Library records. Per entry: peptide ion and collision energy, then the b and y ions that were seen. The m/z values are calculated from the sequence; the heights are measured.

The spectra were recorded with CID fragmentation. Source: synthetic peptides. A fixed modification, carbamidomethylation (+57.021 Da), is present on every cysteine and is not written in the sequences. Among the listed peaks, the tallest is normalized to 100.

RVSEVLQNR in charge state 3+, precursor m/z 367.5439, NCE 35
[
145.085; 1% y2 2+
172.108; 8% b3 2+
175.119; 3% y1
209.114; 7% y3 2+
236.629; 1% b4 2+
256.177; 1% b2
265.656; 38% y4 2+
286.164; 15% b5 2+
289.162; 17% y2
315.190; 7% y5 2+
342.706; 54% b6 2+
343.209; 19% b3
379.711; 11% y6 2+
406.735; 17% b7 2+
417.220; 100% y3
423.227; 1% y7 2+
463.756; 2% b8 2+
472.251; 35% b4
530.305; 36% y4
571.320; 77% b5
629.373; 1% y5
684.404; 5% b6
758.416; 1% y6
812.462; 1% b7
]

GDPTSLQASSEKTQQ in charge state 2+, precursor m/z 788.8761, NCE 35
[
270.108; 1% b3
275.135; 1% y2
371.156; 5% b4
376.183; 2% y3
404.196; 1% y7 2+
458.188; 8% b5
504.278; 8% y4
560.286; 4% y10 2+
571.272; 16% b6
601.288; 5% b12 2+
633.320; 4% y5
651.812; 4% b13 2+
699.331; 21% b7
702.852; 71% y13 2+
715.842; 22% b14 2+
720.352; 11% y6
760.365; 3% y14 2+
770.368; 100% b8
807.384; 14% y7
857.400; 6% b9
878.421; 18% y8
944.432; 2% b10
1006.480; 12% y9
1073.475; 7% b11
1119.564; 5% y10
1201.570; 6% b12
1206.596; 4% y11
1302.617; 5% b13
1307.644; 1% y12
1404.697; 1% y13
1430.676; 3% b14
]

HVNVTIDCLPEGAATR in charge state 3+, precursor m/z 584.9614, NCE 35
[
175.119; 1% y1
176.092; 1% b3 2+
209.624; 1% y4 2+
237.135; 1% b2
238.135; 1% y5 2+
276.150; 4% b5 2+
276.167; 4% y2
332.692; 1% b6 2+
347.204; 6% y3
351.178; 69% b3
351.182; 69% y7 2+
390.206; 4% b7 2+
407.725; 7% y8 2+
418.241; 3% y4
450.246; 4% b4
470.221; 14% b8 2+
475.262; 12% y5
487.740; 5% y9 2+
526.763; 42% b9 2+
545.253; 6% y10 2+
551.294; 5% b5
575.290; 23% b10 2+
601.795; 1% y11 2+
604.305; 6% y6
639.811; 4% b11 2+
652.319; 2% y12 2+
664.378; 6% b6
668.322; 5% b12 2+
701.358; 100% y7
703.840; 9% b13 2+
739.359; 10% b14 2+
758.875; 3% y14 2+
779.405; 4% b7
789.883; 4% b15 2+
808.409; 1% y15 2+
814.442; 5% y8
939.435; 15% b8
974.472; 1% y9
1052.519; 26% b9
1089.499; 1% y10
1149.572; 1% b10
1278.615; 1% b11
]

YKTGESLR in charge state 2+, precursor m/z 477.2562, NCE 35
[
175.119; 4% y1
225.621; 1% b4 2+
281.153; 1% y5 2+
288.203; 2% y2
290.142; 1% b5 2+
292.166; 40% b2
331.677; 2% y6 2+
333.658; 1% b6 2+
375.235; 9% y3
390.200; 3% b7 2+
393.213; 8% b3
395.725; 10% y7 2+
450.235; 10% b4
504.278; 3% y4
561.299; 21% y5
579.277; 5% b5
662.347; 100% y6
666.309; 3% b6
779.393; 3% b7
790.442; 1% y7
]

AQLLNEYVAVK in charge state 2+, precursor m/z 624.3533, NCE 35
[
200.103; 28% b2
246.181; 4% y2
290.179; 1% y5 2+
313.187; 35% b3
317.218; 20% y3
411.721; 1% y7 2+
416.287; 10% y4
426.271; 16% b4
468.263; 1% y8 2+
524.805; 7% y9 2+
540.314; 4% b5
579.350; 17% y5
588.835; 6% y10 2+
669.357; 5% b6
708.393; 13% y6
822.436; 69% y7
832.420; 4% b7
931.488; 13% b8
935.520; 73% y8
1002.525; 6% b9
1048.604; 100% y9
1101.594; 26% b10
1176.662; 1% y10
]

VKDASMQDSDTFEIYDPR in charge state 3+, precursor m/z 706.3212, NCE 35
[
228.171; 1% b2
251.137; 1% b5 2+
272.172; 100% y2
275.635; 1% y4 2+
332.177; 1% y5 2+
343.198; 2% b3
380.687; 1% b7 2+
387.199; 6% y3
396.698; 1% y6 2+
414.235; 2% b4
438.200; 1% b8 2+
470.232; 3% y7 2+
481.716; 1% b9 2+
501.267; 3% b5
520.756; 3% y8 2+
539.229; 2% b10 2+
550.262; 36% y4
578.269; 2% y9 2+
589.753; 6% b11 2+
621.786; 4% y10 2+
632.307; 6% b6
663.288; 35% b12 2+
663.346; 35% y5
679.299; 4% y11 2+
727.809; 14% b13 2+
743.328; 3% y12 2+
760.366; 7% b7
784.351; 35% b14 2+
792.389; 24% y6
808.849; 4% y13 2+
852.365; 3% y14 2+
865.883; 7% b15 2+
875.393; 5% b8
887.883; 1% y15 2+
939.457; 8% y7
945.397; 2% y16 2+
962.425; 2% b9
1009.444; 2% y17 2+
1040.505; 2% y8
1077.452; 4% b10
1155.532; 1% y9
1178.499; 5% b11
1242.564; 1% y10
1325.568; 3% b12
1357.591; 1% y11
1454.610; 2% b13
1485.649; 1% y12
]

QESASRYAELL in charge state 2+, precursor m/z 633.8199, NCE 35
[
245.186; 20% y2
258.108; 8% b2
330.159; 1% b6 2+
345.140; 2% b3
374.229; 9% y3
416.178; 2% b4
426.235; 1% y7 2+
445.266; 3% y4
447.209; 1% b8 2+
503.210; 38% b5
505.269; 3% y9 2+
511.731; 51% b9 2+
568.273; 100% b10 2+
608.329; 8% y5
659.311; 5% b6
764.430; 4% y6
822.374; 4% b7
851.462; 8% y7
893.411; 17% b8
922.499; 4% y8
1009.531; 19% y9
1022.454; 29% b9
1135.538; 2% b10
1138.574; 2% y10
]

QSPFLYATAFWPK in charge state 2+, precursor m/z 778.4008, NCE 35
[
244.166; 12% y2
313.151; 1% b3
375.203; 1% y6 2+
430.245; 32% y3
460.219; 1% b4
492.253; 1% y8 2+
548.795; 1% y9 2+
573.303; 9% b5
577.313; 17% y4
648.350; 23% y5
670.856; 100% y11 2+
714.372; 9% y12 2+
736.366; 11% b6
749.398; 37% y6
807.404; 5% b7
820.435; 84% y7
908.451; 5% b8
979.488; 5% b9
983.499; 74% y8
1096.583; 13% y9
1126.557; 12% b10
1243.651; 2% y10
1312.636; 15% b11
1340.704; 48% y11
1409.689; 1% b12
1427.736; 1% y12
]

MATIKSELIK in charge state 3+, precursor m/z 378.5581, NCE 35
[
147.113; 2% y1
187.144; 2% y3 2+
203.085; 11% b2
260.197; 1% y2
273.159; 1% b5 2+
295.181; 3% y5 2+
316.675; 1% b6 2+
359.229; 4% y6 2+
373.281; 1% y3
381.197; 1% b7 2+
415.771; 10% y7 2+
417.217; 1% b4
437.739; 1% b8 2+
466.295; 81% y8 2+
501.813; 100% y9 2+
502.324; 58% y4
545.312; 2% b5
589.356; 3% y5
632.344; 1% b6
717.451; 3% y6
761.386; 1% b7
830.535; 1% y7
874.470; 1% b8
987.554; 1% b9
]

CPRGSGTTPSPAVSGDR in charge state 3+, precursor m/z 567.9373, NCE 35
[
174.087; 1% y3 2+
175.119; 2% y1
236.110; 1% b4 2+
258.091; 1% b2
267.138; 1% y5 2+
290.146; 1% y2
308.137; 1% b6 2+
347.167; 6% y3
351.182; 46% y7 2+
358.661; 2% b7 2+
394.698; 1% y8 2+
409.185; 22% b8 2+
414.192; 1% b3
434.199; 49% y4
443.225; 100% y9 2+
457.711; 4% b9 2+
493.749; 11% y10 2+
501.227; 50% b10 2+
533.268; 11% y5
544.273; 1% y11 2+
549.753; 16% b11 2+
558.245; 21% b5
585.272; 8% b12 2+
604.305; 6% y6
615.267; 2% b6
634.806; 16% b13 2+
678.322; 9% b14 2+
701.358; 47% y7
706.833; 1% b15 2+
716.314; 7% b7
771.387; 1% y16 2+
788.390; 7% y8
817.362; 74% b8
885.442; 30% y9
986.490; 1% y10
1001.447; 13% b10
1087.538; 1% y11
1169.537; 1% b12
]

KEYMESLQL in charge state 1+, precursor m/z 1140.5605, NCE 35
[
373.245; 1% y3
421.208; 2% b3
460.277; 1% y4
552.249; 6% b4
589.319; 4% y5
681.291; 21% b5
720.360; 2% y6
768.323; 13% b6
881.407; 87% b7
883.423; 5% y7
1009.466; 100% b8
1012.466; 2% y8
]

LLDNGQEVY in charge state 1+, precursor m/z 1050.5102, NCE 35
[
342.202; 3% b3
410.192; 1% y3
456.245; 2% b4
513.267; 3% b5
538.251; 3% y4
595.272; 6% y5
641.325; 20% b6
709.315; 8% y6
770.368; 35% b7
824.342; 23% y7
869.436; 100% b8
937.426; 2% y8
]

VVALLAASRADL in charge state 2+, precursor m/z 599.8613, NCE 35
[
199.144; 2% b2
247.129; 21% y2
270.181; 4% b3
318.166; 10% y3
352.190; 1% y7 2+
383.265; 8% b4
408.732; 1% y8 2+
441.282; 42% b9 2+
465.274; 1% y9 2+
474.267; 22% y4
476.801; 11% b10 2+
496.349; 20% b5
534.314; 100% b11 2+
550.327; 1% y11 2+
561.299; 20% y5
567.386; 20% b6
632.336; 22% y6
638.424; 21% b7
703.373; 29% y7
725.456; 17% b8
816.457; 13% y8
881.557; 45% b9
929.541; 3% y9
952.594; 62% b10
1000.579; 6% y10
1067.621; 26% b11
1099.647; 1% y11
]

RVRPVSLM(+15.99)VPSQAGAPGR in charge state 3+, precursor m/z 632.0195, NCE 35
[
206.643; 3% b3 2+
229.130; 1% y5 2+
232.140; 1% y2
255.169; 1% b4 2+
256.177; 1% b2
264.648; 1% y6 2+
304.703; 3% b5 2+
329.193; 10% y3
348.219; 7% b6 2+
372.193; 6% y8 2+
400.230; 5% y4
404.761; 6% b7 2+
412.278; 8% b3
420.720; 22% y9 2+
457.252; 19% y5
470.254; 19% y10 2+
478.279; 26% b8 2+
527.813; 17% b9 2+
528.289; 34% y6
543.772; 10% y11 2+
576.340; 12% b10 2+
600.314; 28% y12 2+
608.399; 8% b5
619.856; 66% b11 2+
656.347; 9% y7
683.885; 7% b12 2+
693.364; 4% y14 2+
695.431; 2% b6
719.403; 10% b13 2+
741.890; 5% y15 2+
743.379; 19% y8
747.914; 18% b14 2+
783.433; 42% b15 2+
808.515; 12% b7
831.959; 11% b16 2+
840.432; 100% y9
860.470; 18% b17 2+
869.475; 29% y17 2+
939.501; 14% y10
955.551; 2% b8
1054.619; 3% b9
1086.536; 2% y11
1151.672; 1% b10
1199.620; 1% y12
1238.704; 1% b11
1286.652; 1% y13
1385.721; 1% y14
1482.773; 1% y15
]